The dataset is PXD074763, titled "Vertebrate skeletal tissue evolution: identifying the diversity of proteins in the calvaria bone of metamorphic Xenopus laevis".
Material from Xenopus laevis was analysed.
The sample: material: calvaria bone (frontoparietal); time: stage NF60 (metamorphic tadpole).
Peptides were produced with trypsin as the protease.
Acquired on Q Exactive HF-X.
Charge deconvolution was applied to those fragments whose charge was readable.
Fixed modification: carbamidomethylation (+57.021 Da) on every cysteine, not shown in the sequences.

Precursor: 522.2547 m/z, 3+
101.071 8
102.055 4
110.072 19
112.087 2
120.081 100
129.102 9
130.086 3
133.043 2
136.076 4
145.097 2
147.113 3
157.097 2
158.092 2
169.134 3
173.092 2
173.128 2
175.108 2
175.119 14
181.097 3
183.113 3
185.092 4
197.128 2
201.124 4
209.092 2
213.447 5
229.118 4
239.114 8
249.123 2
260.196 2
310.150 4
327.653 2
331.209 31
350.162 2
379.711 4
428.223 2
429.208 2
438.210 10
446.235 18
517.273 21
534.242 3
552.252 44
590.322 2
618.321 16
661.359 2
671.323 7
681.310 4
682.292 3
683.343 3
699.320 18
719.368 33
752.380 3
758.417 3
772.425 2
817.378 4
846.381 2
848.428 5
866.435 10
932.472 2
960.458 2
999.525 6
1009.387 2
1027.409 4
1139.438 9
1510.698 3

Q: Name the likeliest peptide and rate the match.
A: HTAQNFFTTAN[Deamidated]GVR
Match confidence: almost certain

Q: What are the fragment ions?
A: 175.119 -> y1 | 331.209 -> y3 | 446.235 -> y4 | 517.273 -> y5 | 618.321 -> y6 | 719.368 -> y7 | 866.435 -> y8 | 239.114 -> b2 | 310.150 -> b3 | 438.210 -> b4 | 552.252 -> b5 | 699.320 -> b6 | 350.162 -> b6++ | 158.092 -> y1-NH3 | 428.223 -> y4-H2O | 429.208 -> y4-NH3 | 848.428 -> y8-H2O | 534.242 -> b5-H2O | 681.310 -> b6-H2O | 682.292 -> b6-NH3 | 671.323 -> a6 | 129.102 -> internal-GV-CO | 145.097 -> internal-TA-CO | 157.097 -> internal-GV | 173.092 -> internal-TA | 249.123 -> internal-FT | 101.071 -> Imm-Q | 110.072 -> Imm-H | 112.087 -> Imm-R-NH3 | 120.081 -> Imm-F

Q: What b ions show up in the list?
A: b2, b3, b4, b5 and b6.